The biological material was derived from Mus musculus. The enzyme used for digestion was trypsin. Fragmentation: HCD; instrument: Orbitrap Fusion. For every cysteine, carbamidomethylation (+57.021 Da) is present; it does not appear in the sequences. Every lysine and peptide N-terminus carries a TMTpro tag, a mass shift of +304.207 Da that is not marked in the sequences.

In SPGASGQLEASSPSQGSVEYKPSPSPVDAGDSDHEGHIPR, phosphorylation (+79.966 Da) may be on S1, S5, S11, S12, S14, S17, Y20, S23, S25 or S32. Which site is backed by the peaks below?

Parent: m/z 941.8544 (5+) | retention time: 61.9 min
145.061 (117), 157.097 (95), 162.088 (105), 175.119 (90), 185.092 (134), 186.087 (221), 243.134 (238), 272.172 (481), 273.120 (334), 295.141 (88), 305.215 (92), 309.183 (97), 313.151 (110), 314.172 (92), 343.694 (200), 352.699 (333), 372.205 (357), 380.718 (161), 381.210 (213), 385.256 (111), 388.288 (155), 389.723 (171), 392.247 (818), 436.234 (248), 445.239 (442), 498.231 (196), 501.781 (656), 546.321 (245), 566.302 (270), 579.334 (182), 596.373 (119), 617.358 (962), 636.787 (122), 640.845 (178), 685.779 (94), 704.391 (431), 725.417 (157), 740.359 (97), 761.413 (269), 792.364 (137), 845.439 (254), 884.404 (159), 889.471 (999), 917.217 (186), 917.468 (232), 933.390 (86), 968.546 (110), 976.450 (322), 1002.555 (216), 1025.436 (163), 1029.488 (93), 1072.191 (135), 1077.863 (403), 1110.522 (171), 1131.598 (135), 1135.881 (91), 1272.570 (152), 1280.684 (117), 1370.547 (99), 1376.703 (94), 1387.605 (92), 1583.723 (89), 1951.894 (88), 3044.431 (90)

The site turns out to be S32: SPGASGQLEASSPSQGSVEYKPSPSPVDAGDS(+79.97)DHEGHIPR. The evidence from y12^2 at 685.779 and y12 at 1370.547 fits S32 and not S25. Agreement with y12^2 at 685.779, y17^2 at 933.390 and y12 at 1370.547 is found for S32 but not for S23. y12^2 at 685.779, y19^2 at 1025.436 and y12 at 1370.547 can be matched with the modification on S32, but not with it on Y20.

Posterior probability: 99%
Assigned peaks:
  145.061 internal SG
  157.097 internal SP-CO
  175.119 y1
  185.092 internal SP
  186.087 internal GQ
  243.134 internal LE
  272.172 y2
  273.120 internal SGQ
  295.141 internal PSQ-H2O
  305.215 whole tag
  313.151 internal PSQ
  314.172 internal LEA
  385.256 y3
  392.247 b1
  498.231 internal PGASGQ
  546.321 b3
  579.334 y5
  596.373 internal YK
  617.358 b4
  636.787 y12-H3PO4^2
  685.779 y12^2
  704.391 b5
  725.417 internal EYK
  761.413 b6
  792.364 y15-H3PO4^2
  845.439 y7
  884.404 y17-H3PO4^2
  889.471 b7
  933.390 y17^2
  976.450 y19-H3PO4^2
  1002.555 b8
  1025.436 y19^2
  1029.488 y9-H3PO4
  1110.522 y28^3
  1131.598 b9
  1272.570 y12-H3PO4
  1370.547 y12
  1376.703 b12
  1387.605 y13-H3PO4
  1583.723 y15-H3PO4
  1951.894 y19-H3PO4